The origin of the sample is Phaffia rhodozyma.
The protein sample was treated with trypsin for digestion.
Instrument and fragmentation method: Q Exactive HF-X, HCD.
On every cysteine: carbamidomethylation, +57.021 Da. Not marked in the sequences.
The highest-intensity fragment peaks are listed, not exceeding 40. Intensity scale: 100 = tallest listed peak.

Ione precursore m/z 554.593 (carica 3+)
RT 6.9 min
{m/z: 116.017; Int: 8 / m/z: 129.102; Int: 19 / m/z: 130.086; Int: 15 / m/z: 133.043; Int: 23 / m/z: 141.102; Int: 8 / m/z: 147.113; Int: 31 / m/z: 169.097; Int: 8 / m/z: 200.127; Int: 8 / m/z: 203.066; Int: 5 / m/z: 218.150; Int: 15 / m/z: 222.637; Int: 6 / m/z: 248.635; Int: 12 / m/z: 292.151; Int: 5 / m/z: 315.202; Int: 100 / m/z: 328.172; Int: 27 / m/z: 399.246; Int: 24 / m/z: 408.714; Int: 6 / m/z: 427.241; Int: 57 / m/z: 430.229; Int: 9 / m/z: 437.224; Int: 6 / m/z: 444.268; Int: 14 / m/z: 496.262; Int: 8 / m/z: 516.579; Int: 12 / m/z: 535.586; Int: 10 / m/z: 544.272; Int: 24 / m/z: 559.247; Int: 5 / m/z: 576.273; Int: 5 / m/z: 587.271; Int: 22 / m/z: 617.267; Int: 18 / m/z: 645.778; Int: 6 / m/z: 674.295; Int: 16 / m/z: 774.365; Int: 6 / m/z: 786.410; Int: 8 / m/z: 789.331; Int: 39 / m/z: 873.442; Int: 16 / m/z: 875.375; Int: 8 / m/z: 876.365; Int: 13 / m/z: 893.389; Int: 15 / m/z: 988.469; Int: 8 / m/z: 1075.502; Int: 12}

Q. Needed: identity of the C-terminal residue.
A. K, that is, lysine.

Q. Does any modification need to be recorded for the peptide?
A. Yes, the peptide has a diglycine remnant of ubiquitin on K9.

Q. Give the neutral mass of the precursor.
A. From (m/z − 1.00728) × 3 we get 1660.757 Da.

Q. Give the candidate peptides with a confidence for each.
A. RGNVCSDSK[+114.0429]NDPAK
Confidence: 0.99

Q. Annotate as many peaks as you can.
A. 129.102 [y1-H2O], 130.086 [y1-NH3], 133.043 [imm(C(cam))], 141.102 [int(PA-CO)], 147.113 [y1], 169.097 [int(PA)], 203.066 [int(SD)], 218.150 [y2], 315.202 [y3], 328.172 [b3], 399.246 [a4], 427.241 [b4], 430.229 [y4], 437.224 [y7 2+], 544.272 [y5], 559.247 [int(DSK[+114.0429]N)], 587.271 [b5], 786.410 [y6], 789.331 [b7], 873.442 [y7], 876.365 [b8], 988.469 [y8], 1075.502 [y9]